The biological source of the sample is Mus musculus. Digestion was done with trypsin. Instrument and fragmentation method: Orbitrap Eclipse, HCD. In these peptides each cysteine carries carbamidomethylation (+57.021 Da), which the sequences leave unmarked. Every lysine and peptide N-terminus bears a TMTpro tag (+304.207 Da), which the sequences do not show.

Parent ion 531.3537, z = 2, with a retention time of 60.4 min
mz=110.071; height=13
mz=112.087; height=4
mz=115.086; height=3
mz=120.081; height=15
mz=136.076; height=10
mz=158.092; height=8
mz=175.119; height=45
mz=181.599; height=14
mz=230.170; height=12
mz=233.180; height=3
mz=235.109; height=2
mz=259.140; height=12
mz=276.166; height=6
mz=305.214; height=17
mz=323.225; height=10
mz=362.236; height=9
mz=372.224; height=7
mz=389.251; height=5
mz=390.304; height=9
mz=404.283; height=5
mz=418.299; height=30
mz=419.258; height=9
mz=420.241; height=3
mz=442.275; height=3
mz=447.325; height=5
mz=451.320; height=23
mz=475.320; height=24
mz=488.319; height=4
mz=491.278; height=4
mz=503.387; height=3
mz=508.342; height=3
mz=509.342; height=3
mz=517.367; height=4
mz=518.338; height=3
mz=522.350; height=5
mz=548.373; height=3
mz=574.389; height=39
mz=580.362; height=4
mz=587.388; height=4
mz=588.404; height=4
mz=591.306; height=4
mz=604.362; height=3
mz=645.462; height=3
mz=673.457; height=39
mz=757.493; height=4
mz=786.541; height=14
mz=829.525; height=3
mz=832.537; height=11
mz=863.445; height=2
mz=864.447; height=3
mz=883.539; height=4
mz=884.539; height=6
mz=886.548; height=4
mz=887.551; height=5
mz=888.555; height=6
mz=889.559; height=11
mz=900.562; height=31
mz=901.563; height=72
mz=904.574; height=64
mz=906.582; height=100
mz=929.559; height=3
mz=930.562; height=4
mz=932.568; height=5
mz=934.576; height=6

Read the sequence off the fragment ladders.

Taking the precursor at m/z 531.3537 with its charge of 2+, we get a neutral mass of 1060.693 Da.

Reading from the C-terminal end, the y series starts at water plus a proton (19.018):
y1 175.119: +156.101 = R
y2 276.166: +101.047 = T
y3 389.251: +113.085 = L/I
y4 488.319: +99.068 = V
y5 587.388: +99.069 = V
Last y ion to MH+: 474.31 = a gap consistent with A + V, or G + L/I, after taking off the terminal +304.21

b-ion series, N-terminus onward, starting at 1.007 (a proton):
b1 362.236: +361.229 = G with the terminal +304.21
b2 475.320: +113.084 = L/I
b3 574.389: +99.069 = V
b4 673.457: +99.068 = V
b5 786.541: +113.084 = L/I
The last b ion falls 257.15 short of MH+ minus water, which corresponds to a gap consistent with R + T

Match = GIVVLTR, mass (calc.) = 1060.693 Da. The masses do not tell L from I, so that choice is not read from the ladders.

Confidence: secure
Annotation: y1+ = 175.12 | y2+ = 276.17 | y3+ = 389.25 | y4+ = 488.32 | y5+ = 587.39 | b1+ = 362.24 | b2+ = 475.32 | b3+ = 574.39 | b4+ = 673.46 | b5+ = 786.54 | y1-NH3+ = 158.09 | y2-NH3+ = 259.14 | y3-NH3+ = 372.22 | a2+ = 447.33 | a4+ = 645.46 | precursor-H2O++ = 522.35 | imm(R-NH3) = 112.09 | tag ion = 305.21